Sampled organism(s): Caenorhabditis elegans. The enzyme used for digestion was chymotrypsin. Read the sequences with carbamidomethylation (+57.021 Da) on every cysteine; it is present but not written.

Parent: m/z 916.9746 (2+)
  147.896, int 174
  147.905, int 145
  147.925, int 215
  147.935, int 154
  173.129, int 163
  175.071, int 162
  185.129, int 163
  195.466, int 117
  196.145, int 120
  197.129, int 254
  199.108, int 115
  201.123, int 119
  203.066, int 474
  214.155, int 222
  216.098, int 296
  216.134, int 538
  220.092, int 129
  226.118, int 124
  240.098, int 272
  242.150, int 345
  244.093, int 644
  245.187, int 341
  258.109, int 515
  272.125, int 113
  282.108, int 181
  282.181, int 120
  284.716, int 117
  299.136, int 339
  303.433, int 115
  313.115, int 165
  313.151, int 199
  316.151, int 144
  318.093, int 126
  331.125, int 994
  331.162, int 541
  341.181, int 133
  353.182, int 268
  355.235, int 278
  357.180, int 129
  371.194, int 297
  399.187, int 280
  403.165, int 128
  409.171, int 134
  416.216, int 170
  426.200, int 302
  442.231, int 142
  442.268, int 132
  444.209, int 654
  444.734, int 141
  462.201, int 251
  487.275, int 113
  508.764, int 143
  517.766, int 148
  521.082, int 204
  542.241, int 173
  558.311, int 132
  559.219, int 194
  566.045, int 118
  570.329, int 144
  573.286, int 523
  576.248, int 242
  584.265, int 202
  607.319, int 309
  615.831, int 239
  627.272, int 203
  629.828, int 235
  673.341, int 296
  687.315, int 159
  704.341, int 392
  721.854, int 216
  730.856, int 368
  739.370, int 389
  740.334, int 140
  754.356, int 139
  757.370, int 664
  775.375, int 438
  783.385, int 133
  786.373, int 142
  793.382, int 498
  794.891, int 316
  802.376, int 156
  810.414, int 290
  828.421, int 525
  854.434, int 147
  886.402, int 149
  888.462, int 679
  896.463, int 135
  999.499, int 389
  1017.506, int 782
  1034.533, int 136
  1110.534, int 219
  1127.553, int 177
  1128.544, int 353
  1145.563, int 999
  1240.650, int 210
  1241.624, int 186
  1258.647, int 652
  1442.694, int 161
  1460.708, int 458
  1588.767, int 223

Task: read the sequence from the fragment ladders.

The precursor, m/z 916.9746 with charge state 2+, has neutral mass 1831.935 Da.

Reading the b ions from the N-terminus, with a proton (1.007) as the start:
b2 216.134: +215.127 = a gap that may be K + S (this step gives no order)
b3 331.162: +115.028 = D
b4 462.201: +131.039 = M
b5 576.248: +114.047 = N
b6 704.341: +128.093 = K
b7 775.375: +71.034 = A
b8 888.462: +113.087 = L/I
b9 1017.506: +129.044 = E
b10 1145.563: +128.057 = Q
b11 1258.647: +113.084 = L/I
b13 1460.708: +202.061 = a gap that may be A + M, or D + S (this step gives no order)
b14 1588.767: +128.059 = Q
Gap between the last b ion and the whole peptide (MH+, less water): 226.16 = tentatively L/I + L/I

The steps fix {215.127}DMNKALEQL{202.061}Q{226.16}, where a mass stands for residues that they leave open. Leu and Ile weigh the same, so both are written L.

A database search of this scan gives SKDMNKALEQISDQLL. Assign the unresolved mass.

SK accounts for the 215.127 gap (calc. 215.127).
SD accounts for the 202.061 gap (calc. 202.059).
LL accounts for the 226.16 gap (calc. 226.168).
Calculated mass 1831.935 Da; observed 1831.935 Da.

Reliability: 99%
What each peak is: y2 +LL 245.187, b2 +SK 216.134, b3 +D 331.162, b4 +M 462.201, b5 +N 576.248, b6 +K 704.341, b7 +A 775.375, b8 +L 888.462, b8(2+) 444.734, b9 +E 1017.506, b10 +Q 1145.563, b10(2+) 573.286, b11 +I 1258.647, b11(2+) 629.828, b12(2+) +S 673.341, b13 +D 1460.708, b13(2+) 730.856, b14 +Q 1588.767, b14(2+) 794.891, y3-H2O 355.235, b2-NH3 199.108, b3-H2O 313.151, b5-NH3 559.219, b6-NH3 687.315, b7-H2O 757.370, b9-H2O 999.499, b10-H2O 1127.553, b10-NH3 1128.544, b11-NH3 1241.624, b13-H2O 1442.694, b13-H2O(2+) 721.854, b14-NH3(2+) 786.373, internal IS-CO 173.129, internal SD-CO 175.071, internal AL 185.129, internal IS 201.123, internal SD 203.066, internal QI-CO 214.155, internal DQ-CO 216.098, internal EQ-H2O 240.098, internal QI 242.150, internal DQ 244.093, internal EQ 258.109, internal SDQ-H2O 313.115, internal ISD 316.151, internal SDQ 331.125, internal LEQ-H2O 353.182, internal DQL 357.180, internal LEQ 371.194, internal ALEQ 442.231, internal KALE 442.268, internal QISD 444.209